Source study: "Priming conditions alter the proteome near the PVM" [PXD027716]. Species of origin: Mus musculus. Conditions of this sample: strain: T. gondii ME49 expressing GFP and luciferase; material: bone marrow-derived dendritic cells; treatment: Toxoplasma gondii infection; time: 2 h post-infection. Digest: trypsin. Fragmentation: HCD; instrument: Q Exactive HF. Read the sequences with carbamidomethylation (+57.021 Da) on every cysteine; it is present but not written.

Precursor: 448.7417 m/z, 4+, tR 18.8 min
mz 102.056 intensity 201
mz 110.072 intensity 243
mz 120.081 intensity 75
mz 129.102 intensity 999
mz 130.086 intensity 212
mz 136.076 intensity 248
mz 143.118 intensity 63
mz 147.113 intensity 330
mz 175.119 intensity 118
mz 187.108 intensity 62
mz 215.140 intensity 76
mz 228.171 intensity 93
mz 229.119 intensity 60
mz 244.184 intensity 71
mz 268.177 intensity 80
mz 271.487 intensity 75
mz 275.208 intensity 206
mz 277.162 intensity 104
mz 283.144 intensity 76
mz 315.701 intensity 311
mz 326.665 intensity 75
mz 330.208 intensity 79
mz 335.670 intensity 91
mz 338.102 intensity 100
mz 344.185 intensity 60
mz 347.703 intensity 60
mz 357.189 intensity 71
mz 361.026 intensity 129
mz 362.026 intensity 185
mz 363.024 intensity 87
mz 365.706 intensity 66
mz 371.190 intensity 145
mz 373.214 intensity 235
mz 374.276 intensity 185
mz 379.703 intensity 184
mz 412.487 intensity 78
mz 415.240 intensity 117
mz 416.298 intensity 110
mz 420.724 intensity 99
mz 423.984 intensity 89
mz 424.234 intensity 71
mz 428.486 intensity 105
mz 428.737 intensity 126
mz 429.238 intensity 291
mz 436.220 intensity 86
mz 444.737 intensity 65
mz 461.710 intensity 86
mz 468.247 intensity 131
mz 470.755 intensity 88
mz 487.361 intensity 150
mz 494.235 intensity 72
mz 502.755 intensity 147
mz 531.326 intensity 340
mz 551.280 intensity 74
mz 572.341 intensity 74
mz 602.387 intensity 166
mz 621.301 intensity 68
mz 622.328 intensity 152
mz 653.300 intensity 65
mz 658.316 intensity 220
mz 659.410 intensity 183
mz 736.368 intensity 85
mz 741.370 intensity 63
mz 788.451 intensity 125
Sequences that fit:
1. KRPASM[Oxidation]AVM[Oxidation]EGDLVKK 99%
Calculated monoisotopic mass: 1790.9383 Da | Share of listed intensity explained: 47% | Bonds covered: 10 of 15 | Protein match: Rho GTPase-activating protein 17 (Arhgap17, Q3UIA2) | Protein positions: 480-495 | Organism: Mus musculus | Precursor neutral mass: 1790.938 Da | Order not fixed by the main ion series: K1-M6
Annotation:
mz 102.056 intensity 201 "immonium E"
mz 110.072 intensity 243 "?"
mz 120.081 intensity 75 "?"
mz 129.102 intensity 999 "y1-H2O"
mz 130.086 intensity 212 "y1-NH3"
mz 136.076 intensity 248 "?"
mz 143.118 intensity 63 "?"
mz 147.113 intensity 330 "y1"
mz 175.119 intensity 118 "?"
mz 187.108 intensity 62 "?"
mz 215.140 intensity 76 "?"
mz 228.171 intensity 93 "?"
mz 229.119 intensity 60 "?"
mz 244.184 intensity 71 "y4++"
mz 268.177 intensity 80 "b2-NH3"
mz 271.487 intensity 75 "?"
mz 275.208 intensity 206 "y2"
mz 277.162 intensity 104 "?"
mz 283.144 intensity 76 "?"
mz 315.701 intensity 311 "?"
mz 326.665 intensity 75 "?"
mz 330.208 intensity 79 "y6++"
mz 335.670 intensity 91 "b6-NH3++"
mz 338.102 intensity 100 "?"
mz 344.185 intensity 60 "b6++"
mz 347.703 intensity 60 "?"
mz 357.189 intensity 71 "?"
mz 361.026 intensity 129 "?"
mz 362.026 intensity 185 "?"
mz 363.024 intensity 87 "?"
mz 365.706 intensity 66 "?"
mz 371.190 intensity 145 "b7-NH3++"
mz 373.214 intensity 235 "?"
mz 374.276 intensity 185 "y3"
mz 379.703 intensity 184 "b7++"
mz 412.487 intensity 78 "?"
mz 415.240 intensity 117 "?"
mz 416.298 intensity 110 "?"
mz 420.724 intensity 99 "b8-NH3++"
mz 423.984 intensity 89 "?"
mz 424.234 intensity 71 "?"
mz 428.486 intensity 105 "?"
mz 428.737 intensity 126 "?"
mz 429.238 intensity 291 "b8++"
mz 436.220 intensity 86 "?"
mz 444.737 intensity 65 "?"
mz 461.710 intensity 86 "?"
mz 468.247 intensity 131 "y8++"
mz 470.755 intensity 88 "?"
mz 487.361 intensity 150 "y4"
mz 494.235 intensity 72 "?"
mz 502.755 intensity 147 "b9++"
mz 531.326 intensity 340 "?"
mz 551.280 intensity 74 "?"
mz 572.341 intensity 74 "?"
mz 602.387 intensity 166 "y5"
mz 621.301 intensity 68 "?"
mz 622.328 intensity 152 "?"
mz 653.300 intensity 65 "b12++"
mz 658.316 intensity 220 "?"
mz 659.410 intensity 183 "y6"
mz 736.368 intensity 85 "?"
mz 741.370 intensity 63 "b7-NH3"
mz 788.451 intensity 125 "y7"